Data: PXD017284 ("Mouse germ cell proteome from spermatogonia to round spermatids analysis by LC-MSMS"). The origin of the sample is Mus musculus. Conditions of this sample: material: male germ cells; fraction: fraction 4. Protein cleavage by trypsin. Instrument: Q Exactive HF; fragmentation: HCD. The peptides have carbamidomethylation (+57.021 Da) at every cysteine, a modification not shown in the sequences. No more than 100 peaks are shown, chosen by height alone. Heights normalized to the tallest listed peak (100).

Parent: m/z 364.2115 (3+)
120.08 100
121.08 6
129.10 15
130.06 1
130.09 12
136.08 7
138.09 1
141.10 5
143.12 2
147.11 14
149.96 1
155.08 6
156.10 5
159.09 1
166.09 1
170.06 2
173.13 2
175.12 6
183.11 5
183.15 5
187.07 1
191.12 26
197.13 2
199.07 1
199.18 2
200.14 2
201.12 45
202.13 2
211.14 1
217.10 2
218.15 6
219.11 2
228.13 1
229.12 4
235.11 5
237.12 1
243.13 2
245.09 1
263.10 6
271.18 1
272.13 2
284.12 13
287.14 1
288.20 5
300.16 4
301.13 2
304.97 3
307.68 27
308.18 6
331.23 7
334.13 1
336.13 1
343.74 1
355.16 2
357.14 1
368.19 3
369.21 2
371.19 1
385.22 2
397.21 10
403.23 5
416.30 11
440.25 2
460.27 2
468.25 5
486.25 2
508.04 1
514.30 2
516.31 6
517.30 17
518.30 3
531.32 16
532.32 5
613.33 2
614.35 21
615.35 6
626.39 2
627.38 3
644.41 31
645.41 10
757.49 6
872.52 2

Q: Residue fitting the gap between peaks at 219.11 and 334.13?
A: Taking the difference yields 115.02, in agreement with aspartate (D), residue mass 115.03.

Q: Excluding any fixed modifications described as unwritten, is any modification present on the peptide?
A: No, none.

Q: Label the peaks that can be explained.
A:
| m/z | ion |
|---|---|
| 147.11 | y1 |
| 416.30 | y3 |
| 531.32 | y4 |
| 644.41 | y5 |
| 757.49 | y6 |
| 872.52 | y7 |
| 219.11 | b2 |
| 334.13 | b3 |
| 129.10 | y1-H2O |
| 130.09 | y1-NH3 |
| 200.14 | y3-NH3++ |
| 514.30 | y4-NH3 |
| 626.39 | y5-H2O |
| 627.38 | y5-NH3 |
| 191.12 | a2 |
| 201.12 | internal-DI-CO |
| 229.12 | internal-DI |
| 235.11 | internal-FD-CO |
| 263.10 | internal-FD |
| 272.13 | internal-DR |
| 385.22 | internal-IDR |
| 120.08 | imm. F |
| 121.08 | imm. F iso1 |
| 202.13 | internal-DI-CO iso1 |
| 532.32 | y4 iso1 |
| 645.41 | y5 iso1 |

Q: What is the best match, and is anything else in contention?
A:
- AFDIIDRLK (confident, 99%)

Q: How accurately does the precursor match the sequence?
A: Expected m/z 364.2134; deviation -5.1 ppm.

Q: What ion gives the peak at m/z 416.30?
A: Assignment for m/z 416.30: y3, i.e. the last 3 residues (RLK), charge 1+.